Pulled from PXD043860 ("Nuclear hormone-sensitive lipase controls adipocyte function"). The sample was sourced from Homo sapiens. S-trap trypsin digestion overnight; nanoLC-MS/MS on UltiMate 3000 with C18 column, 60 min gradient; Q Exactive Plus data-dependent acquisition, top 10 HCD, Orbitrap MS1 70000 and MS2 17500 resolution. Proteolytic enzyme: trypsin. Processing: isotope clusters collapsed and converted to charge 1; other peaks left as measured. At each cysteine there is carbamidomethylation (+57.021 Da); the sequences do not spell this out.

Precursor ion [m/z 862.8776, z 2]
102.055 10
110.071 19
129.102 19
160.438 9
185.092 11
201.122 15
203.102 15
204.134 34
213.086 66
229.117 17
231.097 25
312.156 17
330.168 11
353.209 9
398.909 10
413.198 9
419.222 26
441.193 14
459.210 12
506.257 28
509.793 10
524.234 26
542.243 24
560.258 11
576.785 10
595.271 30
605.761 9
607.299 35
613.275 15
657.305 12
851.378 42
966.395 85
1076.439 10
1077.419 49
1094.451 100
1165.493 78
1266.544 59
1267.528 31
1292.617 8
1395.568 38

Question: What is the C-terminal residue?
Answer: K = lysine.

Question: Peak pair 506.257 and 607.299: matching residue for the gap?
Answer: Observed difference: 101.042. Matching residue: threonine (T). Residue mass: 101.048.

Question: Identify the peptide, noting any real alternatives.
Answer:
1) ETVETAQDDETSSQGK | 99%

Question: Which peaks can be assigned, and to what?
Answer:
a1: 102.055
y1-H2O: 129.102
int. TV: 201.122
a2: 203.102
y2: 204.134
b2-H2O: 213.086
int. VE: 229.117
b2: 231.097
b3-H2O: 312.156
b3: 330.168
y4: 419.222
b4-H2O: 441.193
b4: 459.210
y5: 506.257
b5-H2O: 542.243
b5: 560.258
y6: 607.299
b6-H2O: 613.275
y8: 851.378
y9: 966.395
y10-H2O: 1076.439
y10-NH3: 1077.419
y10: 1094.451
y11: 1165.493
y12: 1266.544
y13: 1395.568

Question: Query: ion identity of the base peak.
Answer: m/z 1094.451 = y10; the last 10 residues (QDDETSSQGK), charge 1+.